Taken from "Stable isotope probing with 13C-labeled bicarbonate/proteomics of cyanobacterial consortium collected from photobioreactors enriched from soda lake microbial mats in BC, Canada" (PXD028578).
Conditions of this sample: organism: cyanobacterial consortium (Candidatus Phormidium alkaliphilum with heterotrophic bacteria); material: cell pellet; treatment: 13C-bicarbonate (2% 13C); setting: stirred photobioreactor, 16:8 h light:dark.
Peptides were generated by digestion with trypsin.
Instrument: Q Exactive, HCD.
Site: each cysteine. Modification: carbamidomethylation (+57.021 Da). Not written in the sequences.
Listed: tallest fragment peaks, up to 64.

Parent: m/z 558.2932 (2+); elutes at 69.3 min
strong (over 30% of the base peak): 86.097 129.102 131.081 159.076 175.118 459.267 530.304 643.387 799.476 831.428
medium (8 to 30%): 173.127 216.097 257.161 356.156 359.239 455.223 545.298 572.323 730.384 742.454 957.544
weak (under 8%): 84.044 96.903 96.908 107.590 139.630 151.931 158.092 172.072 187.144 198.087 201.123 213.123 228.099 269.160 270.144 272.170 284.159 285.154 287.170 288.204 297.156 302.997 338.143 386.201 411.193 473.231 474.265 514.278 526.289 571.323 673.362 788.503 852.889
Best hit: GGGLTGQADAIR
ID confidence: almost certain
Next best: none close
Theoretical neutral mass: 1114.5731 Da | Bond coverage: 9 of 11 | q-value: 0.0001
Annotation: 84.044: immonium Q-NH3; 86.097: immonium L/I; 158.092: y1-NH3; 172.072: b3; 175.118: y1; 257.161: a4; 285.154: b4; 288.204: y2; 359.239: y3; 386.201: b5; 474.265: y4; 545.298: y5; 673.362: y6; 730.384: y7; 831.428: y8